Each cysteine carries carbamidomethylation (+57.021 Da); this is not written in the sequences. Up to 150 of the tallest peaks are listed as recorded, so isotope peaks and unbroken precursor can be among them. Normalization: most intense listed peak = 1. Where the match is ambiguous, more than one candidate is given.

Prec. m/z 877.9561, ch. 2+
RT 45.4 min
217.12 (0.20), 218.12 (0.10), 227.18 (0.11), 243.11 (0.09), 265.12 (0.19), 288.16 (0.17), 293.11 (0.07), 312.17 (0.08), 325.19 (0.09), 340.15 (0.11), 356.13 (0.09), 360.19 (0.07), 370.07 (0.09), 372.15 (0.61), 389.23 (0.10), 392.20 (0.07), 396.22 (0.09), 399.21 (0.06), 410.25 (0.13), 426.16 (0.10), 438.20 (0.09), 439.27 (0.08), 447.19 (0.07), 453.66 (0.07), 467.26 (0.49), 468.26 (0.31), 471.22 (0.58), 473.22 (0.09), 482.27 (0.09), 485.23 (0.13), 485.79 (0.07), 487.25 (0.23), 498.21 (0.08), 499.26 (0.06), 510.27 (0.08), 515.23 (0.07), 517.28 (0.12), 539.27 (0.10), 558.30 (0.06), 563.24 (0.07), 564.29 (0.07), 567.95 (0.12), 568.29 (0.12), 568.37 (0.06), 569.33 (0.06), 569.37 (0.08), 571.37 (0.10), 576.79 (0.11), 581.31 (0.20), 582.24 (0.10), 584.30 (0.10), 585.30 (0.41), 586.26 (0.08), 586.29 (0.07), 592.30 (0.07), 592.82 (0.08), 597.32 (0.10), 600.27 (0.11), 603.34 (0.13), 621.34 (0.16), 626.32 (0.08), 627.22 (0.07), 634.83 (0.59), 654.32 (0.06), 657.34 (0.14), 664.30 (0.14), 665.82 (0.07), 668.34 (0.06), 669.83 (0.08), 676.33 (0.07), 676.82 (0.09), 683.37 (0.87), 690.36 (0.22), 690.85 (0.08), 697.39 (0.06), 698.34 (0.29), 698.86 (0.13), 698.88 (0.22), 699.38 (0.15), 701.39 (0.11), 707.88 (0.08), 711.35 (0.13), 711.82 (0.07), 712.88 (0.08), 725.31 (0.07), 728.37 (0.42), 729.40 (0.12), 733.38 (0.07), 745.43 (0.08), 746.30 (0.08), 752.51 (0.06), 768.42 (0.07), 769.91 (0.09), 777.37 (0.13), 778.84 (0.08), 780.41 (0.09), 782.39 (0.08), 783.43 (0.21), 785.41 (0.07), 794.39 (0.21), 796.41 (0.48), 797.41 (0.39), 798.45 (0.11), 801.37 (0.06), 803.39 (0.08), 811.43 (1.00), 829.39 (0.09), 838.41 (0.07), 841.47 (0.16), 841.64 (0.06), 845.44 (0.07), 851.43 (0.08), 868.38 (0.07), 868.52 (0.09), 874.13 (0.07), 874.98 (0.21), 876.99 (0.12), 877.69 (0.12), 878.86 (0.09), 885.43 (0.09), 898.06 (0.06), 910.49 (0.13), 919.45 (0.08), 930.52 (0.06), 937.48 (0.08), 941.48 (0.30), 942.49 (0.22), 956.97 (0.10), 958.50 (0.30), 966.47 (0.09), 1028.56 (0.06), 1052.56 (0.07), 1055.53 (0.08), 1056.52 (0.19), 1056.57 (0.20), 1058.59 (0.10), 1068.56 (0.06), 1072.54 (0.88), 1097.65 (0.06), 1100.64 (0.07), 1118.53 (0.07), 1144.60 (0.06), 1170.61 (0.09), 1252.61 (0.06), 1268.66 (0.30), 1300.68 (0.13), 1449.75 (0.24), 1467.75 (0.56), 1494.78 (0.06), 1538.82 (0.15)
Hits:
1. NQEVLNIFNPVQAAPT, probability 0.99
Modified residues: none
Formula: C78H123N21O25
Theoretical neutral mass: 1753.8999 Da
Error: -1.3 ppm
Explained intensity: 37%
Bonds covered: 11 of 15
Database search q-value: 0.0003
Precursor neutral mass: 1753.898 Da
Fragment ions:
811.43	b7
1072.54	b9
683.37	y7
372.15	b3
471.22	b4
1467.75	b13
467.26	int PVQAA
468.26	int PVQAA 13C
941.48	b8-NH3
958.50	b8
1268.66	b11
698.34	b6
1449.75	b13-H2O
487.25	y5
942.49	b8-NH3 13C
783.43	a7
794.39	b7-NH3
217.12	y2
288.16	y3
584.30	b5
325.19	int PVQ
243.11	b2
1494.78	y14-H2O

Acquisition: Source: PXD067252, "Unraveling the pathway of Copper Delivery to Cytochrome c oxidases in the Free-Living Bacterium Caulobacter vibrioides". The material is from Caulobacter vibrioides NA1000. The study examines how Caulobacter vibrioides delivers copper to its aa3-type and cbb3-type cytochrome c oxidases, including the roles of the FixI ATPase, the PccA chaperone, CtaG and the outer membrane receptor TccA. Label-free proteomics compared whole-cell proteomes of wild type and Cu-trafficking or oxidase mutants, and of cells grown aerobically or microaerobically in PYE medium. Sample details: strain: NA1000; material: whole cells. Proteins were digested with trypsin. Measurements were performed with timsTOF Pro as the instrument.